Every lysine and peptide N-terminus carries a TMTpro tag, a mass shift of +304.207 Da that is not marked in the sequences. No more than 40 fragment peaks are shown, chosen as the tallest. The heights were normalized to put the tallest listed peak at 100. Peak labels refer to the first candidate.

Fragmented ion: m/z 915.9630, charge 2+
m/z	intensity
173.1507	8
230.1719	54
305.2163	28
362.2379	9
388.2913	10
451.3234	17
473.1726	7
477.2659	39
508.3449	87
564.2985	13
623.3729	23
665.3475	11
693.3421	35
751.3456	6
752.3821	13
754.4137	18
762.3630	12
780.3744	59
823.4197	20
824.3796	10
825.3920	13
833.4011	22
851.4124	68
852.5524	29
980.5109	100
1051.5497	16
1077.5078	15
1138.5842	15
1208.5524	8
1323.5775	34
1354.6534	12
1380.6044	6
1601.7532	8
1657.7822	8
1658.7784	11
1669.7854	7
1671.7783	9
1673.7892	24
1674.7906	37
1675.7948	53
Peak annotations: 451.3234 (y1) | 508.3449 (y2) | 623.3729 (y3) | 754.4137 (y4) | 980.5109 (y6) | 1051.5497 (y7) | 1138.5842 (y8) | 1354.6534 (y10) | 362.2379 (b1) | 477.2659 (b2) | 564.2985 (b3) | 693.3421 (b4) | 780.3744 (b5) | 851.4124 (b6) | 1077.5078 (b8) | 1208.5524 (b9) | 1323.5775 (b10) | 1380.6044 (b11) | 762.3630 (b5-H2O) | 833.4011 (b6-H2O) | 665.3475 (a4) | 752.3821 (a5) | 823.4197 (a6) | 473.1726 (int. PEMD) | 305.2163 (whole tag)
Peptide call: GDSESAPEMDGK
Confidence: 99%
Chemical formula: C63[13C]14H125N15[15N]4O29S; Mass error: +8.3 ppm; Cleavages seen: 10 of 11; Observed mass: 1829.911 Da; Residues the ladder does not order: P7-E8

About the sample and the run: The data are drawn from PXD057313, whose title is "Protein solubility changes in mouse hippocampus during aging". This sample is of Mus musculus origin. Hippocampal tissue fractions run on short gels, in-gel trypsin digestion, TMT18-plex labelling, pooled, basic pH RP fractionation, nano C18 90 min gradient LC-MS/MS on Orbitrap Exploris 480, data-dependent HCD. Sample conditions: run type: fraction series; material: hippocampus; fraction: 14. enzyme=trypsin. Peptides were fragmented with HCD and the spectra were recorded on Orbitrap Exploris 480.